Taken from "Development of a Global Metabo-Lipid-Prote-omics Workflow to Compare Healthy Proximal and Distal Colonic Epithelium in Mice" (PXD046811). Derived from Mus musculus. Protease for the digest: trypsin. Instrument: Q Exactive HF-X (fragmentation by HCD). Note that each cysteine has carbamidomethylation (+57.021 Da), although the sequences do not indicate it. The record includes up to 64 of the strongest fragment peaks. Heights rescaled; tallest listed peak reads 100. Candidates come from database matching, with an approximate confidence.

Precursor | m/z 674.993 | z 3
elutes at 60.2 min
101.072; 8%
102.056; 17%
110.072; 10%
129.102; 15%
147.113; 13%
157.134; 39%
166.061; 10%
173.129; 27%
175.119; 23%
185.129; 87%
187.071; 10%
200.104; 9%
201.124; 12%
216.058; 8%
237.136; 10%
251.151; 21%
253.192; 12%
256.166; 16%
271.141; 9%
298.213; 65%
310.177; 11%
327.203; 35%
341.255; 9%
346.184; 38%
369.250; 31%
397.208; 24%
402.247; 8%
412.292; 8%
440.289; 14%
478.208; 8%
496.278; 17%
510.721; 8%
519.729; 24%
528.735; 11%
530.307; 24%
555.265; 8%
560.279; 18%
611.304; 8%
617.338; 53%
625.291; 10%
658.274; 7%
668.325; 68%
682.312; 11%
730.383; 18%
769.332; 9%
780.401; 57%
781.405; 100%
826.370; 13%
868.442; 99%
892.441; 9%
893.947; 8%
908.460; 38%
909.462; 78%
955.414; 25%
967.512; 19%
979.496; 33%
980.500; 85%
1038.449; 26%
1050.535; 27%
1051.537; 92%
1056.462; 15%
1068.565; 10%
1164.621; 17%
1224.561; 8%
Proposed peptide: LHSGATDSGETVSIGDVSYK
How sure: firm
Modified residues: none
Elemental formula: C85H135N23O34
Calculated mass: 2021.9542 Da
Share of listed intensity explained: 40%
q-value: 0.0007
Neutral mass: 2021.957 Da
Specificity: one end was not made by the enzyme
Identified fragments: imm. E 102.06; imm. H 110.07; y1-18 129.10; y1 147.11; b2 251.15; y2 310.18; y3 397.21; b10^2 478.21; y4 496.28; b11-18^2 519.73; b11^2 528.74; y5 611.30; y6 668.33; b7 682.31; y7 781.41; b9 826.37; y8 868.44; b10 955.41; y9 967.51; b11-18 1038.45; y10-17 1051.54; b11 1056.46; y10 1068.57; b13-18 1224.56